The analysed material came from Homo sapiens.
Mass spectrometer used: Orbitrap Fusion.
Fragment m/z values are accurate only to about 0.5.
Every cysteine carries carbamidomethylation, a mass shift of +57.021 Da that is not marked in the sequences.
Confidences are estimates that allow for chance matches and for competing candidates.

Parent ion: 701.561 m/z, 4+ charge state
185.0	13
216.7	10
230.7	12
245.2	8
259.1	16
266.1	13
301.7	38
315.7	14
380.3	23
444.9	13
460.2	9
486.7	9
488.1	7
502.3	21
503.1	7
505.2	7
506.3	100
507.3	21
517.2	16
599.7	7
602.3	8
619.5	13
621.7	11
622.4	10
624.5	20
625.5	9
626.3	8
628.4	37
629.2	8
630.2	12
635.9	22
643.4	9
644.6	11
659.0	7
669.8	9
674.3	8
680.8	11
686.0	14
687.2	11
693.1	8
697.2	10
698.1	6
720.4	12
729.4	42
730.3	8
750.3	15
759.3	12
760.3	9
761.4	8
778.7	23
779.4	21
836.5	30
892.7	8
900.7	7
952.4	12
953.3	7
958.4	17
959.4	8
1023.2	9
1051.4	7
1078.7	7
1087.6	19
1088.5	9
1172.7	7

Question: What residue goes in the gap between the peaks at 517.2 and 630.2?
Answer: Peak-to-peak difference 113.0; matches leucine or isoleucine (L/I), residue mass 113.1.

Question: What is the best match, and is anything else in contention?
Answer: HQGHGIEEDEDVSDGHHHR[Label:13C(6)15N(4)]DPSHR[Label:13C(6)15N(4)]
Probability: 0.99

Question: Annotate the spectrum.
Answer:
- 185.0: y1
- 230.7: b4²⁺
- 259.1: b5²⁺
- 266.1: b2
- 315.7: b6²⁺
- 380.3: b7²⁺
- 444.9: b8²⁺
- 460.2: b4
- 486.7: y12³⁺
- 488.1: y4-H2O
- 502.3: b9²⁺
- 506.3: y4
- 507.3: y4 iso1
- 517.2: b5
- 599.7: y9²⁺
- 602.3: a6
- 624.5: b11²⁺
- 628.4: y10²⁺
- 630.2: b6
- 686.0: y11²⁺
- 697.2: precursor-H2O⁴⁺
- 729.4: y12²⁺
- 759.3: b7
- 836.5: y14²⁺
- 900.7: y15²⁺
- 958.4: y16²⁺
- 1023.2: y17²⁺
- 1078.7: y18-H2O²⁺
- 1087.6: y18²⁺
- 1172.7: y20²⁺

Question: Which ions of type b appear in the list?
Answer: b2, b4, b5, b6, b7, b8, b9 and b11.

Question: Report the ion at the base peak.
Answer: m/z 506.3 is y4: the last 4 residues (PSHR), charge 1+.